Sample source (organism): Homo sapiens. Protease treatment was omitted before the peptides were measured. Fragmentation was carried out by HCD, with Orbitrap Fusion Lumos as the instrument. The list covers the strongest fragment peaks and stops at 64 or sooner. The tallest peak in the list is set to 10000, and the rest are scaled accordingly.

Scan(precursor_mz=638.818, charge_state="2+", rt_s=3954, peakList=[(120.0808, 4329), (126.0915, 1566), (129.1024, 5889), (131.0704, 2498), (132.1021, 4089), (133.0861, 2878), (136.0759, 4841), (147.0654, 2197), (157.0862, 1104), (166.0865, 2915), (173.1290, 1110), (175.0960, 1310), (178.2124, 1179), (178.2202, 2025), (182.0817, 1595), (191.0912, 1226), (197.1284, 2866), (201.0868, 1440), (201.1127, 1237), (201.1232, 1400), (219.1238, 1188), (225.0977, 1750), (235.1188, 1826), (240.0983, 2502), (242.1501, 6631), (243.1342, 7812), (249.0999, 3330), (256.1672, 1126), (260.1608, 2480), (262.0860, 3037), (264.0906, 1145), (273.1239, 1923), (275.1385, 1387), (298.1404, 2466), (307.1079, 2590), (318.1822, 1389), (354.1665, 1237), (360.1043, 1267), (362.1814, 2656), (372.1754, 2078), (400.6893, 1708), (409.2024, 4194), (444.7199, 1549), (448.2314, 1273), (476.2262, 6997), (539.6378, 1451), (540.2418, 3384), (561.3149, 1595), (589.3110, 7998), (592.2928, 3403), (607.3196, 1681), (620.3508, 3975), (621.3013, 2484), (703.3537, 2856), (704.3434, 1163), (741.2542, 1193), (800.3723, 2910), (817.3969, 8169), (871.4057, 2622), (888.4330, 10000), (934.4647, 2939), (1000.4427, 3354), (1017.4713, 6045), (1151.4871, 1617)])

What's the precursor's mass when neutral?
Neutral mass = 2 × (m/z − 1.00728) = 1275.621 Da.

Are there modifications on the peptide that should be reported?
Yes, it carries cyclisation to pyroglutamate on the N-terminus.

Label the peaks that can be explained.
{"y1": 132.1021, "internal AE": 201.0868, "y2-H2O": 242.1501, "y2-NH3": 243.1342, "b2": 249.0999, "y2": 260.1608, "b3": 362.1814, "y3-NH3": 372.1754, "b7-NH3^2+": 400.6893, "b7^2+": 409.2024, "b8^2+": 444.7199, "a4": 448.2314, "b4": 476.2262, "a5": 561.3149, "b5": 589.3110, "b6": 703.3537, "b7-NH3": 800.3723, "b7": 817.3969, "b8-NH3": 871.4057, "b8": 888.4330, "b9-NH3": 1000.4427, "b9": 1017.4713}

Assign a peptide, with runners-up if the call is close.
[Gln->pyro-Glu]-QHLNLNNAEQL
Posterior probability: 99%

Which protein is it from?
Phosphatidylserine lipase ABHD16A (ABHD16A, O95870), residues 405 to 415.

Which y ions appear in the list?
y1 and y2.

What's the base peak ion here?
m/z 888.4330 is identified as b8, representing the first 8 residues (QHLNLNNA), charge 1+.

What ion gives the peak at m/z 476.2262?
It is b4 at m/z 476.2262: the first 4 residues (QHLN), charge 1+.